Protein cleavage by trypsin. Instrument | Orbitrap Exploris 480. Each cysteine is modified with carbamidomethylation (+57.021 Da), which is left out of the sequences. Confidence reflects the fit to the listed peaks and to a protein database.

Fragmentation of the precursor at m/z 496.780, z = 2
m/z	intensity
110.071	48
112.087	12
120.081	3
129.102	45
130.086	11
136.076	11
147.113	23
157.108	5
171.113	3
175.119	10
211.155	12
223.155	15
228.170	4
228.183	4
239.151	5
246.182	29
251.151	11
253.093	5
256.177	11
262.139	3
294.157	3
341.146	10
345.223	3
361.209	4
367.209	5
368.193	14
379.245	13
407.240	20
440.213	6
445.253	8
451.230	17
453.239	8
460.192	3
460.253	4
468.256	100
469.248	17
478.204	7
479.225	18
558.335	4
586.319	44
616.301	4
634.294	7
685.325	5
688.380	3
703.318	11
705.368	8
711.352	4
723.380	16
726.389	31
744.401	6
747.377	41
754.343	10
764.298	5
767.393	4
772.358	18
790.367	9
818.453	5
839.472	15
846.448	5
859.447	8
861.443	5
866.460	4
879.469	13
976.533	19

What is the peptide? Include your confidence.
LGVHPQDVK, 99%

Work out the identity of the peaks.
110.071 imm(H)
129.102 y1-H2O
586.319 y5
747.377 b7
246.182 y2
147.113 y1
407.240 b4
723.380 y6
879.469 y8
379.245 a4
130.086 y1-NH3
341.146 PQD internal
705.368 y6-H2O
478.204 HPQD internal
440.213 PQDV internal
846.448 b8
818.453 a8
228.170 y2-H2O
361.209 y3
294.157 GVH internal
171.113 b2